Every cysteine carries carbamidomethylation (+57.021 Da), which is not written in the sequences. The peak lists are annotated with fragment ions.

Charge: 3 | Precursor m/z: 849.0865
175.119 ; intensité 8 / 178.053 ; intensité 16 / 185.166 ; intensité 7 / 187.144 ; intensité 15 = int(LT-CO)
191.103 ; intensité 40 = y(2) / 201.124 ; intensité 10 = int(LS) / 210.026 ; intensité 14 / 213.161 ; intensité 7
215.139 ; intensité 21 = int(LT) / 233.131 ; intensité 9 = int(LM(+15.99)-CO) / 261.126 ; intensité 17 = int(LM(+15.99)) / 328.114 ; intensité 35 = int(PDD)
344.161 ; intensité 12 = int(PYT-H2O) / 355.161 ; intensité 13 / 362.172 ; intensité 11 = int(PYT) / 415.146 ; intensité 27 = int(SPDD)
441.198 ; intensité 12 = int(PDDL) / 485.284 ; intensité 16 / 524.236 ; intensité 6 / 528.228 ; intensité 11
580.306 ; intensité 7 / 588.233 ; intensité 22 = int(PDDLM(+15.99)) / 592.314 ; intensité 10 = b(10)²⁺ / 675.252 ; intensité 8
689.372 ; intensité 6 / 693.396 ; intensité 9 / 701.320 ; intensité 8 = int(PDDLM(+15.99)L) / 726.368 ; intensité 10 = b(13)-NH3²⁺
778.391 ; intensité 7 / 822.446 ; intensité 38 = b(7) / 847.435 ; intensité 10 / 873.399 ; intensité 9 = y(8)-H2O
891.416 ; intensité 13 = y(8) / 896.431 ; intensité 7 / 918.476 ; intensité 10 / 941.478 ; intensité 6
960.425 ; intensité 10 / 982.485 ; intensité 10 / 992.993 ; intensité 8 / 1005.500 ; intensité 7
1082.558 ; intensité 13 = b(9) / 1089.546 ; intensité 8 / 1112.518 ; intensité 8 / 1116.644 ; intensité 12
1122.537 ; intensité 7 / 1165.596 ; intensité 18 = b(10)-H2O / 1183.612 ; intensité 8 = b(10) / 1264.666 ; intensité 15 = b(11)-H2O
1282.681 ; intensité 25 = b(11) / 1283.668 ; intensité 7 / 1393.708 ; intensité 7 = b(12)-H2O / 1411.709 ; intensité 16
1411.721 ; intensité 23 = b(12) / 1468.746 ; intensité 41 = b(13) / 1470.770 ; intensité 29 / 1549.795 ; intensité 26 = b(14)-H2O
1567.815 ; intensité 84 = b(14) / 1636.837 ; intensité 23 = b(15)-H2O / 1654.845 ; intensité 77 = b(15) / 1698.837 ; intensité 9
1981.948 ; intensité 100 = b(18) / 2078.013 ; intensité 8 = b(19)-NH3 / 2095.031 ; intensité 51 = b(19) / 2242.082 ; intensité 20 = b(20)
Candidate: NKLSLHEPYTVEGVSPDDLM(+15.99)LTA
Confidence: 98%
Mods: oxidation on M20 | Formula: C111H177N27O39S | Precursor mass error: -1.6 ppm | Bond coverage: 12 of 22 | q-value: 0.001 | Neutral mass: 2544.238 Da

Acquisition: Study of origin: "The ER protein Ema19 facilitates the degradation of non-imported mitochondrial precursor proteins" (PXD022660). The study covers Chlamydomonas reinhardtii and Saccharomyces cerevisiae. Protease used: trypsin. Instrument of acquisition: Q Exactive HF. These are deconvoluted peaks, so an ion of higher charge, the precursor included, can appear at its 1+ m/z.